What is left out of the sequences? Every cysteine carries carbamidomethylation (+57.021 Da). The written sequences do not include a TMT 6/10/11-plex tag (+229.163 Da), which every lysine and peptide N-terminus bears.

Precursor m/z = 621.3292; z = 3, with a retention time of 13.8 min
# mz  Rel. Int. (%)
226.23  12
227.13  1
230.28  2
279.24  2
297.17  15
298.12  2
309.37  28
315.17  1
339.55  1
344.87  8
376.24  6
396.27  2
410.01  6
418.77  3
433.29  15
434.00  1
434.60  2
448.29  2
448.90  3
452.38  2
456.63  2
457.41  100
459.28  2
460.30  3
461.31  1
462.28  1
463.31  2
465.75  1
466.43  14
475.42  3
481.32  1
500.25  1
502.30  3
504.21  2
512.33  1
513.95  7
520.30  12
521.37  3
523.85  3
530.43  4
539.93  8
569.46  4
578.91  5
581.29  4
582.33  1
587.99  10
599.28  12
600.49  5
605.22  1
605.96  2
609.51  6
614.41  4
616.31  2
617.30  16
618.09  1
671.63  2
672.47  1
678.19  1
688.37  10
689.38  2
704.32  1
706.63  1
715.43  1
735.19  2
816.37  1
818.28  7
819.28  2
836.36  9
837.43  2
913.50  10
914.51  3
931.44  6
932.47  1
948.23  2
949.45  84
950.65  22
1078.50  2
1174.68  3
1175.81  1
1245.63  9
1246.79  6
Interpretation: QCCGTLPQAPSGK (99%)
Theoretical neutral mass: 1860.9592 Da
Precursor error: +3.5 ppm
Cleavages seen: 8 of 12
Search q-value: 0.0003
Precursor neutral mass: 1860.966 Da
Residues the ladder does not order: Q1-T5
Annotated peaks: 376.24 (y1), 433.29 (y2), 520.30 (y3), 617.30 (y4), 309.37 (y4²⁺), 688.37 (y5), 344.87 (y5²⁺), 913.50 (y7), 457.41 (y7²⁺), 513.95 (y8²⁺), 836.36 (b5), 949.45 (b6), 475.42 (b6²⁺), 523.85 (b7²⁺), 1174.68 (b8), 587.99 (b8²⁺), 1245.63 (b9), 502.30 (y3-H2O), 599.28 (y4-H2O), 448.29 (y7-H2O²⁺), 818.28 (b5-H2O), 931.44 (b6-H2O), 466.43 (b6-H2O²⁺), 578.91 (b8-H2O²⁺), 614.41 (b9-H2O²⁺), 521.37 (y3 13C), 689.38 (y5 13C), 819.28 (b5-H2O 13C), 837.43 (b5 13C), 914.51 (y7 13C), 932.47 (b6-H2O 13C), 950.65 (b6 13C), 1175.81 (b8 13C), 1246.79 (b9 13C)

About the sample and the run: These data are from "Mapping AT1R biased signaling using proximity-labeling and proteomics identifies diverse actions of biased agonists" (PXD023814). Sample from Homo sapiens. Sample conditions: material: cells (streptavidin-enriched proximity-labeled proteins); genotype: doxycycline-inducible AT1R-APEX overexpression; extract: biotin-streptavidin enrichment; method: TMT multiplexed labeling, Orbitrap. The peptides result from digestion with trypsin. These are CID spectra. Fragment m/z values are accurate only to about 0.5.